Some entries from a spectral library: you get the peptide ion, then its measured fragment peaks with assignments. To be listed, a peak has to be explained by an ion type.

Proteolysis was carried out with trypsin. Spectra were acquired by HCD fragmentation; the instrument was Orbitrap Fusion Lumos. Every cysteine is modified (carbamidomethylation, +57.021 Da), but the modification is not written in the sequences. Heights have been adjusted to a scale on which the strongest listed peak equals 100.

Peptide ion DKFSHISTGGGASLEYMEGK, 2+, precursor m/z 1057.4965
#1 728.374:100 = b6
#2 129.103:72 = y1-H2O
#3 1386.625:72 = y14
#4 615.291:67 = b5
#5 204.135:61 = y2
#6 464.218:54 = y4
#7 627.283:51 = y5
#8 315.167:48 = y3-H2O
#9 333.178:45 = y3
#10 136.076:44 = imm. Y
#11 147.113:41 = y1
#12 744.861:39 = b15²⁺+i
#13 1048.996:39 = precursor-NH3²⁺
#14 1198.543:37 = y12
#15 744.365:32 = b15²⁺
#16 1499.705:30 = y15
#17 815.403:29 = b7
#18 700.381:28 = a6
#19 1069.511:28 = b11-H2O
#20 1048.487:26 = precursor-H2O²⁺
#21 1487.717:24 = b15
#22 1299.588:24 = y13
#23 826.398:22 = b16²⁺+i
#24 756.327:20 = y6
#25 391.200:19 = b3
#26 1141.524:18 = y11
#27 1245.595:18 = b13
#28 478.231:17 = b4
#29 261.091:17 = internal-ME
#30 120.081:16 = imm. F
#31 110.072:15 = imm. H
#32 226.119:15 = b2-H2O
#33 825.892:15 = b16²⁺
Match confidence: confident, 99%

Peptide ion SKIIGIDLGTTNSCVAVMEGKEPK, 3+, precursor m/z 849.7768
#1 216.135:100 = b2
#2 1053.517:90 = y20²⁺
#3 329.220:80 = b3
#4 129.103:79 = y1-H2O
#5 1110.060:76 = y21²⁺
#6 988.516:65 = y9
#7 244.166:65 = y2
#8 818.410:58 = y7
#9 442.304:55 = b4
#10 968.464:52 = y18²⁺
#11 612.410:44 = b6
#12 1166.601:42 = y22²⁺
#13 917.478:41 = y8
#14 311.209:34 = b3-H2O
#15 854.409:32 = y16²⁺
#16 910.951:27 = y17²⁺
#17 558.327:26 = y5
#18 1087.583:24 = y10
#19 687.370:23 = y6
#20 284.198:22 = internal-IIG
#21 1025.007:21 = y19²⁺
#22 1152.584:19 = b22²⁺
#23 499.326:18 = b5
#24 727.438:18 = b7
#25 355.199:16 = y3-H2O
#26 414.309:16 = a4
#27 373.210:15 = y3
#28 844.108:13 = precursor-NH3³⁺
#29 147.113:13 = y1
#30 1045.010:13 = y20-NH3²⁺
#31 171.113:13 = internal-IG
#32 1247.615:13 = y11
#33 840.522:13 = b8
#34 270.182:12 = internal-VAV
#35 494.763:12 = y9²⁺
#36 198.124:11 = b2-H2O
#37 1334.648:11 = y12
#38 775.375:10 = y14²⁺
#39 286.141:10 = internal-GID
#40 399.226:10 = internal-IGID
#41 826.399:9 = y15²⁺+i
#42 397.283:9 = internal-IIGI
#43 216.099:8 = internal-TN
#44 1044.514:8 = y20-H2O²⁺
#45 1101.550:8 = y21-NH3²⁺
#46 355.272:8 = internal-KII
#47 825.898:8 = y15²⁺
#48 1448.691:8 = y13
#49 815.929:8 = b16²⁺
Match confidence: confident, 99%

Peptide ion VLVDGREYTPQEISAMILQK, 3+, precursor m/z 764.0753
#1 136.076:100 = imm. Y
#2 185.165:75 = a2
#3 1033.537:67 = b9
#4 790.451:55 = y7
#5 1039.535:48 = y18²⁺
#6 213.160:46 = b2
#7 629.349:40 = y11²⁺
#8 932.482:33 = b8
#9 990.503:29 = y17²⁺+i
#10 254.151:27 = internal-ISA-H2O
#11 903.535:26 = y8
#12 355.163:25 = internal-PQE
#13 1032.577:23 = y9
#14 129.103:21 = y1-H2O
#15 990.001:18 = y17²⁺
#16 388.257:18 = y3
#17 703.419:16 = y6
#18 1015.522:14 = b9-H2O
#19 147.113:13 = y1
#20 272.161:13 = internal-ISA
#21 1257.688:12 = y11
#22 694.348:12 = b12²⁺
#23 632.382:11 = y5
Match confidence: confident, 99%

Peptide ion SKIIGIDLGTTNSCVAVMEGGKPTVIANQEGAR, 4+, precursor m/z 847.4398
#1 914.475:100 = y18²⁺
#2 829.423:88 = y16²⁺
#3 1155.615:63 = y11
#4 878.957:59 = y17²⁺
#5 745.362:44 = y7
#6 763.902:39 = y15²⁺
#7 699.380:33 = y14²⁺
#8 612.410:33 = b6
#9 964.010:33 = y19²⁺
#10 674.325:32 = y6
#11 858.445:26 = y8
#12 216.135:18 = b2
#13 1044.026:18 = y20²⁺
#14 442.304:18 = b4
#15 1087.540:17 = y21²⁺
#16 1144.563:15 = y22²⁺
#17 303.178:12 = y3
#18 998.595:12 = b10
#19 727.437:12 = b7
#20 329.219:11 = b3
#21 560.281:11 = y5
#22 201.124:11 = internal-TV
#23 432.221:10 = y4
#24 578.312:10 = y11²⁺
#25 815.930:9 = b16²⁺
#26 840.522:9 = b8
#27 286.141:9 = internal-GID
#28 755.396:8 = y15-NH3²⁺
#29 499.326:8 = b5
#30 186.124:7 = internal-GK
#31 143.118:7 = internal-IG-CO
#32 175.119:7 = y1
#33 754.896:7 = y15-H2O²⁺
#34 650.862:7 = b13²⁺
#35 780.910:7 = b15²⁺+i
#36 399.225:7 = internal-IGID
#37 1099.632:7 = b11
#38 865.463:6 = b17²⁺
#39 171.113:6 = internal-IG
#40 807.422:6 = b16-NH3²⁺
#41 243.146:6 = internal-GGK
#42 780.409:6 = b15²⁺
#43 1195.089:6 = y23²⁺
#44 1265.157:6 = b25²⁺
#45 311.209:6 = b3-H2O
#46 806.924:6 = b16-H2O²⁺
Match confidence: confident, 99%

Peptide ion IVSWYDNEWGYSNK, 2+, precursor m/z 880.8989
#1 136.076:100 = imm. Y
#2 129.103:91 = y1-H2O
#3 185.165:84 = a2
#4 213.160:41 = b2
#5 147.113:40 = y1
#6 159.092:40 = imm. W
#7 568.276:31 = y5
#8 1275.537:27 = y10
#9 1112.474:24 = y9
#10 348.190:22 = y3
#11 130.087:21 = y1-NH3
#12 754.356:18 = y6
#13 261.158:16 = y2
#14 878.409:15 = b7
#15 997.444:15 = y8
#16 300.193:14 = b3
#17 511.254:14 = y4
Match confidence: confident, 99%